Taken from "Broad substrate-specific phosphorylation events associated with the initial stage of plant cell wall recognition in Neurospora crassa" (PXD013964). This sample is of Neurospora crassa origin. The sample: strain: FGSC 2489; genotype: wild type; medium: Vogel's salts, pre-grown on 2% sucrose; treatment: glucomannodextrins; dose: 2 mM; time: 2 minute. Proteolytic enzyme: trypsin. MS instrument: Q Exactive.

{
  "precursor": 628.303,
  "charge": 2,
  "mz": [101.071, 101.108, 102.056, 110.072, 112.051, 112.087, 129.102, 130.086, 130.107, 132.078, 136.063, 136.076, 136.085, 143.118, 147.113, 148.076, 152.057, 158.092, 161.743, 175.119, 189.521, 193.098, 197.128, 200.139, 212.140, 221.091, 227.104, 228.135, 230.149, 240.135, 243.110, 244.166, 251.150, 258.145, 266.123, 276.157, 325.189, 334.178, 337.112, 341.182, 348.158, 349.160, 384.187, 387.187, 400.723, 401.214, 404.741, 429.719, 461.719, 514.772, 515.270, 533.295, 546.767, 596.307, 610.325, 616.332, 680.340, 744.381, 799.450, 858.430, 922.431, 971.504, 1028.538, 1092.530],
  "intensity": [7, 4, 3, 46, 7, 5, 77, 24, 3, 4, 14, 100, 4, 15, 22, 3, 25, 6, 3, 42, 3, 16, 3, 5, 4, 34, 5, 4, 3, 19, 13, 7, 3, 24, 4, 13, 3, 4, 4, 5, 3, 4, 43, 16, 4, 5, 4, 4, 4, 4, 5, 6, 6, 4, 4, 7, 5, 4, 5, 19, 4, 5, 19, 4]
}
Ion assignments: y1 +K (147.113) | y2 +E (276.157) | y4 +KE (533.295) | y5 +M(+15.99) (680.340) | y7 +NQ (922.431) | y7++ (461.719) | y9 +GL (1092.530) | y9++ (546.767) | b2 +YG (221.091) | b3 +L (334.178) | y1-H2O (129.102) | y1-NH3 (130.086) | y2-H2O (258.145) | y3-H2O (387.187) | y5-CH4SO (616.332) | y7-CH4SO (858.430) | y7-CH4SO++ (429.719) | y9-CH4SO (1028.538) | y9-CH4SO++ (514.772) | a2 (193.098) | prec-CH4SO++ (596.307) | immonium Q (101.071) | immonium K (101.108) | immonium E (102.056) | immonium Y (136.076) | y1-H2O isotope (130.107) | y9-CH4SO++ isotope (515.270)
Top hit: YGLNQM(+15.99)KEEK (99%)
PTMs: oxidation on M6
Bonds covered: 7 of 9
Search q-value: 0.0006
Source protein: Plasma membrane ATPase (pma-1, P07038)
Measured neutral mass: 1254.591 Da
Order taken from the database: N4-Q5, K7-E8